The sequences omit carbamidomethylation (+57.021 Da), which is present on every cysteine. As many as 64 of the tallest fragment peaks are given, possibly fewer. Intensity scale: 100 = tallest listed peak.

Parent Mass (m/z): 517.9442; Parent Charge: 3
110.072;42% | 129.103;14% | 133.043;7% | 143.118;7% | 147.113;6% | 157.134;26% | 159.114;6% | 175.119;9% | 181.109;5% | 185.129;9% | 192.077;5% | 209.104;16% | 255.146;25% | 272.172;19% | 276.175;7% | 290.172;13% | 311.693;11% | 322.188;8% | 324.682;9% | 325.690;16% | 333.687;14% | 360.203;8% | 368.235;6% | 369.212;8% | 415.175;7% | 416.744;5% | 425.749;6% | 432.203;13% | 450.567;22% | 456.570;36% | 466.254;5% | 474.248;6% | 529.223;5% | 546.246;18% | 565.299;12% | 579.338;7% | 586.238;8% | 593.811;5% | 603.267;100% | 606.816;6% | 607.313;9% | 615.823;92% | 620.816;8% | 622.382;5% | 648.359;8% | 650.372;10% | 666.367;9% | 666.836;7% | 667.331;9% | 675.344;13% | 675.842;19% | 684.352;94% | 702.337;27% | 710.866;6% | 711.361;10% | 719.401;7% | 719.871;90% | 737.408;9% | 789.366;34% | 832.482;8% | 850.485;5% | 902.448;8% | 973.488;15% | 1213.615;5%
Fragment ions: immonium H = 110.072; immonium C(cam) = 133.043; a2+ = 157.134; y1+ = 175.119; int(AH-CO) = 181.109; b2+ = 185.129; int(AH) = 209.104; y2-NH3+ = 255.146; y2+ = 272.172; b5++ = 290.172; b3+ = 322.188; b6++ = 325.690; y3-NH3+ = 415.175; b8-H2O++ = 416.744; b8++ = 425.749; y3+ = 432.203; y12+++ = 456.570; int(AHTR) = 466.254; y4-NH3+ = 529.223; y4+ = 546.246; y10++ = 565.299; b5+ = 579.338; y5-NH3+ = 586.238; y5+ = 603.267; y11-H2O++ = 606.816; y11-NH3++ = 607.313; y11++ = 615.823; a6+ = 622.382; b6+ = 650.372; y12-H2O++ = 675.344; y12-NH3++ = 675.842; y12++ = 684.352; y6+ = 702.337; y13-H2O++ = 710.866; y13-NH3++ = 711.361; y13++ = 719.871; y7+ = 789.366; b8-H2O+ = 832.482; b8+ = 850.485; y8+ = 902.448; y9+ = 973.488; y11-NH3+ = 1213.615
Assignment: IAHTRALSVGNCPR
Est. probability: 99%
Modified residues: only the fixed ones | Formula: C64H110N24O19S | Monoisotopic mass: 1550.8100 Da | Intensity explained: 82% | Cleavages seen: 13 of 13 | Neutral mass: 1550.811 Da

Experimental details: Recorded for this sample: run type: standard. Fragmentation by HCD. Source: synthetic peptides.